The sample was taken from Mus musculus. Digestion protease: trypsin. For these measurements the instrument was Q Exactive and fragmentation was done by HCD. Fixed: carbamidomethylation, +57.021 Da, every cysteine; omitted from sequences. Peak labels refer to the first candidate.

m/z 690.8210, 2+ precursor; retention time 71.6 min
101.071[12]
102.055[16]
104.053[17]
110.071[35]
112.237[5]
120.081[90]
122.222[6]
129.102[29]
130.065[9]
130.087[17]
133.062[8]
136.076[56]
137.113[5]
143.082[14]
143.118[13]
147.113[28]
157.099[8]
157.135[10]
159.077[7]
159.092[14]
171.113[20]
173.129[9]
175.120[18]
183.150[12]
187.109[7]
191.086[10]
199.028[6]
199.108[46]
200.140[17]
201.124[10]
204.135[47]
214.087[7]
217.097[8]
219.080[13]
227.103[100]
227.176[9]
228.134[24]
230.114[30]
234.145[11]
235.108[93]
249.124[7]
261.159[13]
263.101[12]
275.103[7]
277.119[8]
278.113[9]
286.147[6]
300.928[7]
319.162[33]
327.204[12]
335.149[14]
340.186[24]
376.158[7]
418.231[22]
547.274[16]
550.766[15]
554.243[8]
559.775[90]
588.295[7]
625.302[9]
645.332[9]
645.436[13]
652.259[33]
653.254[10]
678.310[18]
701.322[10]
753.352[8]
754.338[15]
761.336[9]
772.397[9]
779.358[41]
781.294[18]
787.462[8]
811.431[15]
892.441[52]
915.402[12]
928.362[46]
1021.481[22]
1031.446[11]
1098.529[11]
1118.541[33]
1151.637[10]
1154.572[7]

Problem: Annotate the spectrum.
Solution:
147.11 → y1
204.14 → y2
319.16 → y3
418.23 → y4
547.27 → y5
678.31 → y6
779.36 → y7
892.44 → y8
1021.48 → y9
1118.54 → y10
559.78 → y10²⁺
263.10 → b2
129.10 → y1-H2O
130.09 → y1-NH3
187.11 → y2-NH3
550.77 → y10-H2O²⁺
235.11 → a2
199.11 → internal-PE-CO
227.10 → internal-PE
340.19 → internal-PEL
701.32 → internal-PELTME
102.06 → imm. E
104.05 → imm. M
120.08 → imm. F

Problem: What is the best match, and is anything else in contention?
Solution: DFPELTMEVDGK (99%)

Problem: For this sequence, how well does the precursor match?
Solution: From the calculated m/z, 690.8212, an error of -0.3 ppm follows.

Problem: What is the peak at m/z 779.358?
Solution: m/z 779.358: y7, the last 7 residues (TMEVDGK), charge 1+.

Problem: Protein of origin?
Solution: V-type proton ATPase catalytic subunit A (Atp6v1a, P50516), residues 290 to 301.

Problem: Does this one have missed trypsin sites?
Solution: Zero.